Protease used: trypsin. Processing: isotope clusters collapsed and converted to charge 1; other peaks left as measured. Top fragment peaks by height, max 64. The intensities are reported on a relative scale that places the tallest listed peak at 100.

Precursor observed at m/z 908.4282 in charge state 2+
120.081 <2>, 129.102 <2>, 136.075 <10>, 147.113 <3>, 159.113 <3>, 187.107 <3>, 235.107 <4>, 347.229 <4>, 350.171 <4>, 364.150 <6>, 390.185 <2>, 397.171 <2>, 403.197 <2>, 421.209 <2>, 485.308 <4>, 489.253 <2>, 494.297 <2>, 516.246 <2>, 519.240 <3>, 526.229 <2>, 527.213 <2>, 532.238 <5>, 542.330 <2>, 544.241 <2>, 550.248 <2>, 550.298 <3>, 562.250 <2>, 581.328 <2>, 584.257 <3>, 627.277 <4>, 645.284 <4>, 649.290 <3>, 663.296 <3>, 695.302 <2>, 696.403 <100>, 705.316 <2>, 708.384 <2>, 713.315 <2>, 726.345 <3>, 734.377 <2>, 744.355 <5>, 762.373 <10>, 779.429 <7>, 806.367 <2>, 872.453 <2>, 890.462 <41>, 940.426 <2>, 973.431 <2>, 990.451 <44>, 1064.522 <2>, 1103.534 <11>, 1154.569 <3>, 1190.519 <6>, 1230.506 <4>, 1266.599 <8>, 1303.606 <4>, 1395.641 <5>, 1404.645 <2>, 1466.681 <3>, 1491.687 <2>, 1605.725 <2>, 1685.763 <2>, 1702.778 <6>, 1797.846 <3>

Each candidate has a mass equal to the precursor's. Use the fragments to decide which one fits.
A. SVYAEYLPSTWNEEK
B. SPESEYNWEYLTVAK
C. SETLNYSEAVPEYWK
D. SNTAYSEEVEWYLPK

A, which is SVYAEYLPSTWNEEK.

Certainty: confident
Explained peaks: 129.10 y1-H2O, 136.08 immonium Y, 147.11 y1, 159.11 a2, 187.11 b2, 350.17 b3, 364.15 int(YAE), 403.20 b4-H2O, 421.21 b4, 519.24 y4, 527.21 int(YAEY), 532.24 b5-H2O, 550.25 b5, 695.30 b6-H2O, 705.32 y5, 713.32 b6, 806.37 y6, 973.43 y8-NH3, 990.45 y8, 1103.53 y9, 1266.60 y10, 1395.64 y11, 1466.68 y12